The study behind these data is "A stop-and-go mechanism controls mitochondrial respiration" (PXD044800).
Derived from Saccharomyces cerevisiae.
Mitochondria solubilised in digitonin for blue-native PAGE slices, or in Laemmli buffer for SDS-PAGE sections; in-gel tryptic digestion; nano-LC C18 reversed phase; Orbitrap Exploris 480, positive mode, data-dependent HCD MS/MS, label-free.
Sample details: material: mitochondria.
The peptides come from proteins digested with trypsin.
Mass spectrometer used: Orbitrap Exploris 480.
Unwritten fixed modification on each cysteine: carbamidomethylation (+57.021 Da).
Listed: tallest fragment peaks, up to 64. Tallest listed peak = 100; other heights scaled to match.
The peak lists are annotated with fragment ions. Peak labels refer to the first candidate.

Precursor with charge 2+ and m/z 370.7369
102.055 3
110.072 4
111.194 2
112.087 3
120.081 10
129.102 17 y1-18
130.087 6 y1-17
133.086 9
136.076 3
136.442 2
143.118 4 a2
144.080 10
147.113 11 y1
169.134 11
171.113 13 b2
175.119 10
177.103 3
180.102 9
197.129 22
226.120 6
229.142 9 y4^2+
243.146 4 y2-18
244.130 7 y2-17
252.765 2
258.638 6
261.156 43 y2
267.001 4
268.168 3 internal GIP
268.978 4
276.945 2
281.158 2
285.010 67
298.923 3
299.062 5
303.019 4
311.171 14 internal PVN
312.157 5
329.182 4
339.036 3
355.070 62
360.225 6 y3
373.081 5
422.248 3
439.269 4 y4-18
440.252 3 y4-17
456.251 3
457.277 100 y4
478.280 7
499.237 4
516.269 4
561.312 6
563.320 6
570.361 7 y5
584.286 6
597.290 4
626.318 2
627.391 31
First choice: IGIPVNK [high, 99%]
Modifications: none
Matched intensity: 41%
Source protein: Cytochrome b-c1 complex subunit 2, mitochondrial (QCR2, P07257)
Location: 241-247
Organism: Saccharomyces cerevisiae
Residues the ladder does not order: I1-G2